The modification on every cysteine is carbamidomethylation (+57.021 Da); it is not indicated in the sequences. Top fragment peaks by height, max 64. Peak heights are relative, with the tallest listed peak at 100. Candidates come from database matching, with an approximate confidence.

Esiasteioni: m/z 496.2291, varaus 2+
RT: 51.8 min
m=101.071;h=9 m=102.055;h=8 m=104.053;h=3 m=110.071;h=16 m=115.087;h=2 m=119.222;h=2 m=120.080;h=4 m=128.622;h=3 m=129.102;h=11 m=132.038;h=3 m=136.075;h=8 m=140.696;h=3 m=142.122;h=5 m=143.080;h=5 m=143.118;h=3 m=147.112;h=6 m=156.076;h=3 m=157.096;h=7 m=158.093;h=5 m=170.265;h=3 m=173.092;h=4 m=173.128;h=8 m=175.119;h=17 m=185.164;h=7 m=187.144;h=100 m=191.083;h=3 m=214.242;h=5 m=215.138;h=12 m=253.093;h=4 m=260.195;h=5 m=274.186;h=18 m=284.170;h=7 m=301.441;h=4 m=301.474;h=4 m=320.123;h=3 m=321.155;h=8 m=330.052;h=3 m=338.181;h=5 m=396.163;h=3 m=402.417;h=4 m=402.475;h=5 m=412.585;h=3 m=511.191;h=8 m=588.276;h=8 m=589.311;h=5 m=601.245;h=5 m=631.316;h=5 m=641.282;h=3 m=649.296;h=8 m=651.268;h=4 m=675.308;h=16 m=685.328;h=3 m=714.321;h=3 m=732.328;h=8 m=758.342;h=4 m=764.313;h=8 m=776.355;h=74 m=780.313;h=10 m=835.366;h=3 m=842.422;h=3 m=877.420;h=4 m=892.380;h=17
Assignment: VGADMEDVR
Posterior probability: 99%
Modified residues: none
Monoisotopic mass: 990.4440 Da
Explained intensity: 18%
Bond coverage: 5 of 8
Identified fragments: imm E at 102.055 | imm M at 104.053 | a2 at 129.102 | b2 at 157.096 | y1-NH3 at 158.093 | y1 at 175.119 | y2 at 274.186 | y5 at 649.296 | y7 at 835.366 | y8 at 892.380

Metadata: In terms of species, the sample is from Sus scrofa domesticus. Protease: trypsin. The measurements used Q Exactive HF as the mass spectrometer and HCD for fragmentation.